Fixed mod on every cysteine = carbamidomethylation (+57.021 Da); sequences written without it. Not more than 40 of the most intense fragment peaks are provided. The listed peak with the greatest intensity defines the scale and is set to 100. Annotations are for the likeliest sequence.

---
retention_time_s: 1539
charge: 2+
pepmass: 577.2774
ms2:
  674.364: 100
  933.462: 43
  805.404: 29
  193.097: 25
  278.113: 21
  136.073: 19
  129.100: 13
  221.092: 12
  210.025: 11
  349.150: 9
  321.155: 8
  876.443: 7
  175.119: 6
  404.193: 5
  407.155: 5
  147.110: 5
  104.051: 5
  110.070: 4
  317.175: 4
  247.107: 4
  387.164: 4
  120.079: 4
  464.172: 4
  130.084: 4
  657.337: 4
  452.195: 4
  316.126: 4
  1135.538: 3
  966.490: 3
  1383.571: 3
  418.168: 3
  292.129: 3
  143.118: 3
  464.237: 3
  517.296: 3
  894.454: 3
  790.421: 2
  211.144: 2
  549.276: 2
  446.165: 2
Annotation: y1 +R (175.119), y6 (674.364), y7 +M (805.404), y8 +A (876.443), y9 +G (933.462), b2 +GY (221.092), b3 +G (278.113), b4 +A (349.150), y6-NH3 (657.337), a2 (193.097), a4 (321.155), PI internal (211.144), YGA internal (292.129), M immonium (104.051), Y immonium (136.073)
Assignment: GYGAMPIMGTR
Assignment confidence: 50%
Not ruled out: GYGAMPLMGTR, probability 50%
Precursor neutral mass: 1152.540 Da

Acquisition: In terms of species, the sample is from Acanthamoeba castellanii str. Neff. Conditions of this sample: strain: Neff; material: purified mature cyst walls. Cleavage enzyme: trypsin.